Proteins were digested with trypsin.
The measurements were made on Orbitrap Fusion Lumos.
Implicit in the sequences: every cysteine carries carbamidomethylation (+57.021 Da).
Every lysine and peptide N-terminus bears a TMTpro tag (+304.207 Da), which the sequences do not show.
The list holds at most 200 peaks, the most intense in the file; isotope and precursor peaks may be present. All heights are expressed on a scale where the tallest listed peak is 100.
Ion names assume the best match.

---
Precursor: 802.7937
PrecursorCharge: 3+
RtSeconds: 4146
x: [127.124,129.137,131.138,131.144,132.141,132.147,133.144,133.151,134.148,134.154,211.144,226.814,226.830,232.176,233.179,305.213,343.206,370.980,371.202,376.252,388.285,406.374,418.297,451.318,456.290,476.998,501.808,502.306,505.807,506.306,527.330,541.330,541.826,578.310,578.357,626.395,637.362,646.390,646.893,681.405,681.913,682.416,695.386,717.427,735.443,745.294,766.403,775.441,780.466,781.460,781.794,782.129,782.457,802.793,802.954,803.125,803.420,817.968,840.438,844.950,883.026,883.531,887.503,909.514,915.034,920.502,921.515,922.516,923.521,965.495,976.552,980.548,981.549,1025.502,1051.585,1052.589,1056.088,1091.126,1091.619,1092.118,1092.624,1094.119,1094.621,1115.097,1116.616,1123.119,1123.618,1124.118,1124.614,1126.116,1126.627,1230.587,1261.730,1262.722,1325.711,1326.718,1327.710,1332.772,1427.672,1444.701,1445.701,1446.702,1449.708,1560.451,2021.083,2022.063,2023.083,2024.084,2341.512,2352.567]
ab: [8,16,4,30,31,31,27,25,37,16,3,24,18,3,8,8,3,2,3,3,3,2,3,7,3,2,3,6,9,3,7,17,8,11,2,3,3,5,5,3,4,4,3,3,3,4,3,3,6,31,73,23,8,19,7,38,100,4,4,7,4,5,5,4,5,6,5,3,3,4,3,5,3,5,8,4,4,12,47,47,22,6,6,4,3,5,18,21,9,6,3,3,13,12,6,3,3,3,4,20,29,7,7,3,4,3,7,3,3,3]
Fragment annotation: 343.206 = y(3)+ +APR | 456.290 = y(4)+ +I | 626.395 = y(6)+ +GI | 1325.711 = y(13)+ | 915.034 = y(15)++ +KA | 578.310 = b(3)+ +SAD | 505.807 = b(4)++ +K | 541.330 = b(5)++ +A | 646.390 = b(7)++ +PL | 681.913 = b(8)++ +A | 717.427 = b(9)++ +A | 1116.616 = b(17)++ | 780.466 = y(8)-CH4SO+ | 909.514 = y(9)-CH4SO+ | 980.548 = y(10)-CH4SO+ | 1051.585 = y(11)-CH4SO+ | 883.026 = y(15)-CH4SO++ | 781.460 = precursor-CH4SO+++ | 802.793 = precursor+++ | 305.213 = tag ion | 127.124 = tag reporter | 129.137 = tag reporter | 131.138 = tag reporter | 131.144 = tag reporter | 132.141 = tag reporter | 132.147 = tag reporter | 133.144 = tag reporter | 133.151 = tag reporter | 134.148 = tag reporter | 134.154 = tag reporter | 506.306 = b(4)++ isotope | 541.826 = b(5)++ isotope | 646.893 = b(7)++ isotope | 682.416 = b(8)++ isotope | 781.794 = precursor-CH4SO+++ isotope | 782.129 = precursor-CH4SO+++ 2nd isotope | 782.457 = precursor-CH4SO+++ 3rd isotope | 803.125 = precursor+++ isotope | 883.531 = y(15)-CH4SO++ isotope | 981.549 = y(10)-CH4SO+ isotope | 1052.589 = y(11)-CH4SO+ isotope | 1326.718 = y(13)+ isotope | 1327.710 = y(13)+ 2nd isotope
Likeliest peptide: SADKAPLAAEAM(ox)GIIAPR (confidence 0.90)
Elemental formula: C93[13C]14H182N24[15N]4O31S; Calculated monoisotopic mass: 2405.3598 Da; Error: -0.2 ppm; Intensity explained: 48%; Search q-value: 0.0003; Observed mass: 2405.359 Da; Residues the ladder does not order: S1-D3, P6-L7, E10-M12, G13-I14, A16-P17